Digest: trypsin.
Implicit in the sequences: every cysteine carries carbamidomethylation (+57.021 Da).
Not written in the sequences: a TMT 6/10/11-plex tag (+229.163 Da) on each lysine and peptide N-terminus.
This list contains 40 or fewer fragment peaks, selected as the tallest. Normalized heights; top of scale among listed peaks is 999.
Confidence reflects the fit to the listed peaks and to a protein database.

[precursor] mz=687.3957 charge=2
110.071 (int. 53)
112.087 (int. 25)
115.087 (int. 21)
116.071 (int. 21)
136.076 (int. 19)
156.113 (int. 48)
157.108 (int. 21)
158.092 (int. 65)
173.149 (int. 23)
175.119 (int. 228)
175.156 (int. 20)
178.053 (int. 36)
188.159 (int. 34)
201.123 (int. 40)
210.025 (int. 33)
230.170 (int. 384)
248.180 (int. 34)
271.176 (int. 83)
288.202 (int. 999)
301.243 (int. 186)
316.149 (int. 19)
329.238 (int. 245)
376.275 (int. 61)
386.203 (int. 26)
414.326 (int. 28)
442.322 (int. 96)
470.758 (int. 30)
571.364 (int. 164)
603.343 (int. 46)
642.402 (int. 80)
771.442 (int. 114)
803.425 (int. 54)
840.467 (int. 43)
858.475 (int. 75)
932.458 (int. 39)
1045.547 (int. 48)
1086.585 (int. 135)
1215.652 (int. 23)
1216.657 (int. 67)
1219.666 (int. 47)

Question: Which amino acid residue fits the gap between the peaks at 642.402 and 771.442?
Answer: The gap is 129.040, which matches glutamate (E), residue mass 129.043.

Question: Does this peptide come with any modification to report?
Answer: The answer is no.

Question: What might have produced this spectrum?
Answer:
* VIEAESLDLR (prob. 99%)

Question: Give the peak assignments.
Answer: 112.087 [immonium R-NH3], 157.108 [y1-H2O], 158.092 [y1-NH3], 175.119 [y1], 201.123 [internal-SL], 230.170 [whole tag], 271.176 [y2-NH3], 288.202 [y2], 301.243 [a1], 316.149 [internal-SLD], 329.238 [b1], 386.203 [y3-NH3], 414.326 [a2], 442.322 [b2], 571.364 [b3], 603.343 [y5], 642.402 [b4], 771.442 [b5], 803.425 [y7], 840.467 [b6-H2O], 858.475 [b6], 932.458 [y8], 1045.547 [y9], 1086.585 [b8]

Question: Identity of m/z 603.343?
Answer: Peak at m/z 603.343, assigned y5: the last 5 residues (SLDLR), charge 1+.

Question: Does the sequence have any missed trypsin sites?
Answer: Missed sites: 0.

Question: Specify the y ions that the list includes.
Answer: y1, y2, y5, y7, y8 and y9.